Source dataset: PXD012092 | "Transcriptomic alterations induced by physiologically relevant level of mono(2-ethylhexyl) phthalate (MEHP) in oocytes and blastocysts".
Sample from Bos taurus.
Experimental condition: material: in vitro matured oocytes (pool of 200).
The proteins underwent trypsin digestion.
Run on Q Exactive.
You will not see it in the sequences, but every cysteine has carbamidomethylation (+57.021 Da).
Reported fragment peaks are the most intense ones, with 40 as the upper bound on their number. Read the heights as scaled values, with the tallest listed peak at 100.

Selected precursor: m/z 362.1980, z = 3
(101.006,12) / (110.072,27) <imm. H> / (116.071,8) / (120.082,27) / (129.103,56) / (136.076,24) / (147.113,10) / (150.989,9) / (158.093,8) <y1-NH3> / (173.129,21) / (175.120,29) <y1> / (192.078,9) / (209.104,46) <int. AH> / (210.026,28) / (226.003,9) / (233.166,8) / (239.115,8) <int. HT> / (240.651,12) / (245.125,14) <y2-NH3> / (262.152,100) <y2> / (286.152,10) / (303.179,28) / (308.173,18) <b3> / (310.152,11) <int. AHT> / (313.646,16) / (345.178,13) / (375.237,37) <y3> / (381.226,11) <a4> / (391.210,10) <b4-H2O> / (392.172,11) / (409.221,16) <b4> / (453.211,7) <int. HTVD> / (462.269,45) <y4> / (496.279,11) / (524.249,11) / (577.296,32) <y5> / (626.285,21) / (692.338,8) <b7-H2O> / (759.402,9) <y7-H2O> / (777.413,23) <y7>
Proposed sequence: VAHTVDSLSR
Estimated confidence: 99%
Elemental formula: C45H77N15O16 | Monoisotopic mass: 1083.5673 Da | Error: +4.5 ppm | Cleavages seen: 7 of 9 | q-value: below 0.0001 | From protein: E3 ubiquitin-protein ligase UHRF1 (UHRF1, A7E320) | Position in protein: 12-21 | Neutral mass: 1083.572 Da | Order not fixed by the main ion series: V1-H3